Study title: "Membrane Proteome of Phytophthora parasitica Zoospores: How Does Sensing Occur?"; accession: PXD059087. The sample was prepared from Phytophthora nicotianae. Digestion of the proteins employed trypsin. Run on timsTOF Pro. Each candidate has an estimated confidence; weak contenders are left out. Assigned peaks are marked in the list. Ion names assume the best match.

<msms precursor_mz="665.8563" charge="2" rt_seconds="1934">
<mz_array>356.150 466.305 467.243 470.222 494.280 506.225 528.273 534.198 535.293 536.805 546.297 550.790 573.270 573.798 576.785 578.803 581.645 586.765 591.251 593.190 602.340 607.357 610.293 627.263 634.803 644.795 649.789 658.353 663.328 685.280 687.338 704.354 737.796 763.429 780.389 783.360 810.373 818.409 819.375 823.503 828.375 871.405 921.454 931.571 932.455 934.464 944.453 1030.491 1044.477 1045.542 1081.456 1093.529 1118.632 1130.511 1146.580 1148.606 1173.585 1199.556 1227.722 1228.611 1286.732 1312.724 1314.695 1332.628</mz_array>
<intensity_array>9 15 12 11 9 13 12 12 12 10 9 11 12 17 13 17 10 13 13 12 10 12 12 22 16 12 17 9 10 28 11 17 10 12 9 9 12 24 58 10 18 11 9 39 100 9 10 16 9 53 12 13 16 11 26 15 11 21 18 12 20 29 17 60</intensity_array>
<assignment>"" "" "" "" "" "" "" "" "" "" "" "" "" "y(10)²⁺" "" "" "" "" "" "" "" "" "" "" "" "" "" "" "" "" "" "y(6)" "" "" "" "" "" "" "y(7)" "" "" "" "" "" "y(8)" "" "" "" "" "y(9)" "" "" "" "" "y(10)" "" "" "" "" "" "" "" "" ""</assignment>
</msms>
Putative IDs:
1. IATIIDVVDEN(+0.98)K, likely
Neutral mass: 1329.698 Da